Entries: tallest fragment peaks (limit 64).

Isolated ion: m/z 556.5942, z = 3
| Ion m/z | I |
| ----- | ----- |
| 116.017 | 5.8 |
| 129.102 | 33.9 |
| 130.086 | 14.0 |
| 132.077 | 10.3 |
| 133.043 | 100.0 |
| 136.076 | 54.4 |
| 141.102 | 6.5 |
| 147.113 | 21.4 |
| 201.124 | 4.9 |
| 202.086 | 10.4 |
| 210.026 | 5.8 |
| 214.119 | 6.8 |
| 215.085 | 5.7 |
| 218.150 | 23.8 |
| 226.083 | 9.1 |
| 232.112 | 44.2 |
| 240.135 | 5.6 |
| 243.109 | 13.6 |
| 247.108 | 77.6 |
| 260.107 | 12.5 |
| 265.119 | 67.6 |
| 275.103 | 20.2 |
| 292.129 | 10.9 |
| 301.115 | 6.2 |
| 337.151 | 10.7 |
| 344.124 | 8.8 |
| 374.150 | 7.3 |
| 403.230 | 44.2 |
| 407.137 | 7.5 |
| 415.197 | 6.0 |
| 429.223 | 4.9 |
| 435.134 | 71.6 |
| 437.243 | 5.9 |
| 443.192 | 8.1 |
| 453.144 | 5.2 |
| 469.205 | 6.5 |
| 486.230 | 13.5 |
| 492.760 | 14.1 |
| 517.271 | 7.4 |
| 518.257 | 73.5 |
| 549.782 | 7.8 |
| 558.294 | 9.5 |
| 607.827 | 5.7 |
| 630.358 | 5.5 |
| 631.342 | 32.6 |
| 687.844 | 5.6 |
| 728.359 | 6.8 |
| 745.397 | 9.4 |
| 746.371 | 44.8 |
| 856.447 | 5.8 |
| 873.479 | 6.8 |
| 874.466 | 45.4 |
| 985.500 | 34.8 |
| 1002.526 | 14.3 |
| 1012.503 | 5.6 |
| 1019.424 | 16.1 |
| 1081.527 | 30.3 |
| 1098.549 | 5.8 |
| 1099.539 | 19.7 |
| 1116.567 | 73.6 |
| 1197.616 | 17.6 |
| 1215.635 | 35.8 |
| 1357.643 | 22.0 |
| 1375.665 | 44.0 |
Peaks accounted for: 147.113 y1; 218.150 y2; 403.230 y4; 518.257 y5; 631.342 y6; 746.371 y7; 874.466 y8; 1002.526 y9; 1116.567 y10; 1215.635 y11; 1375.665 y12; 453.144 b3; 129.102 y1-H2O; 130.086 y1-NH3; 201.124 y2-NH3; 728.359 y7-H2O; 856.447 y8-H2O; 429.223 y8-NH3(2+); 985.500 y9-NH3; 492.760 y9-H2O(2+); 1098.549 y10-H2O; 1099.539 y10-NH3; 549.782 y10-H2O(2+); 1197.616 y11-H2O; 1357.643 y12-H2O; 275.103 b2-H2O; 435.134 b3-H2O; 1019.424 b8-H2O; 265.119 a2; 214.119 internal VN; 232.112 internal C[+57.0215]V-CO; 243.109 internal NQ; 260.107 internal C[+57.0215]V; 301.115 internal N[+0.9840]GQ; 374.150 internal C[+57.0215]VN; 486.230 internal NQKD; 133.043 imm C(cam); 136.076 imm Y
Match: EYC[+57.0215]VNQKDLN[+0.9840]GQAK
Posterior probability: 99%
Other possibilities: none
Modifications: carbamidomethylation on C3 and deamidation on N10
Molecular formula: C69H110N20O26S
Calculated mass: 1666.7621 Da
Explained intensity: 79%
Bond coverage: 11 of 13
Protein: Ubiquitin carboxyl-terminal hydrolase 16 (USP16, Q9Y5T5)
Protein's organism: Homo sapiens
Residues whose order the peaks leave open: E1-Y2, G11-Q12

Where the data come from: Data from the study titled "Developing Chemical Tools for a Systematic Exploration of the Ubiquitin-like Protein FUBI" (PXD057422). The sample under study is from Homo sapiens. The protease used was trypsin. The mass spectrometer was Orbitrap Exploris 480. Fragment peaks have been charge-reduced to 1+ wherever their charge could be determined.